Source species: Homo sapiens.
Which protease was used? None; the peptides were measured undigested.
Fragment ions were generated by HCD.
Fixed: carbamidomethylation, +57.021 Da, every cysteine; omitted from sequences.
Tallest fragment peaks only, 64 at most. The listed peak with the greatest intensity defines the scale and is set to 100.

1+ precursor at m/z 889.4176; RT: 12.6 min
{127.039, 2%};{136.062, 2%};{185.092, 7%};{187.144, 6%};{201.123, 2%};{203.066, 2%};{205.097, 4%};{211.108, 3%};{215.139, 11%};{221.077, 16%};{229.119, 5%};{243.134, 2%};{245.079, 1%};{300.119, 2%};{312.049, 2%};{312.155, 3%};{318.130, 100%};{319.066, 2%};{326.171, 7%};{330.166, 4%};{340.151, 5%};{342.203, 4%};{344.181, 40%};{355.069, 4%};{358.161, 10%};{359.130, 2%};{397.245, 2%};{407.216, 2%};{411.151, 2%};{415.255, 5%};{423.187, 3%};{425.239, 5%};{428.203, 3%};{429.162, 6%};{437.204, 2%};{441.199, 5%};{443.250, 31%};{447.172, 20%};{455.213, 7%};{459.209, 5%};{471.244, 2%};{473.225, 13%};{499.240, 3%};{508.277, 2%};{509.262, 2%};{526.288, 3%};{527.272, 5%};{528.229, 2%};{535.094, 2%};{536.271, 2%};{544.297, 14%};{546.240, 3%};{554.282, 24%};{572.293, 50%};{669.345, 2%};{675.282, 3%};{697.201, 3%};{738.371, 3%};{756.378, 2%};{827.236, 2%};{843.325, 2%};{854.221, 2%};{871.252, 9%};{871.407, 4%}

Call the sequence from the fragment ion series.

Neutral precursor mass: 888.410 Da, from m/z 889.4176 at charge 1+.

y-ion series, C-terminus onward, starting at 19.018 (water plus a proton):
y2 221.077: +202.059 = maybe A + M, or D + S; order not shown
y3 318.130: +97.053 = P
y4 447.172: +129.042 = E
y5 546.240: +99.068 = V
y6 675.282: +129.042 = E
Step from the last y ion to MH+: 214.14 = maybe L/I + T; order not shown

Take a proton (1.007) as the start and read the b series from the N-terminus:
b2 215.139: +214.132 = maybe L/I + T; order not shown
b3 344.181: +129.042 = E
b4 443.250: +99.069 = V
b5 572.293: +129.043 = E
b6 669.345: +97.052 = P
b7 756.378: +87.033 = S
Interval from the last b ion to the full peptide (MH+ less H2O): 115.03 = D

The steps fix [214.132]EVEPSD, where a mass stands for residues that they leave open.

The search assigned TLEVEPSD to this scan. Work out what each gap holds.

214.132 = TL (calculated 214.132)
The whole peptide comes to 888.408 Da, against 888.410 measured.

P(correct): 99%
Peak labels: PS internal = 185.092, a2 = 187.144, EV-CO internal = 201.123, y2-H2O = 203.066, EV-H2O internal = 211.108, b2 = 215.139, y2 = 221.077, EV internal = 229.119, LE internal = 243.134, y3-H2O = 300.119, y3 = 318.130, VEP internal = 326.171, EVE-H2O internal = 340.151, LEV internal = 342.203, b3 = 344.181, EVE internal = 358.161, a4 = 415.255, b4-H2O = 425.239, y4-H2O = 429.162, b4 = 443.250, y4 = 447.172, EVEP internal = 455.213, LEVE internal = 471.244, y5-H2O = 528.229, a5 = 544.297, y5 = 546.240, b5-H2O = 554.282, b5 = 572.293, b6 = 669.345, y6 = 675.282, b7-H2O = 738.371, b7 = 756.378, prec-H2O = 871.407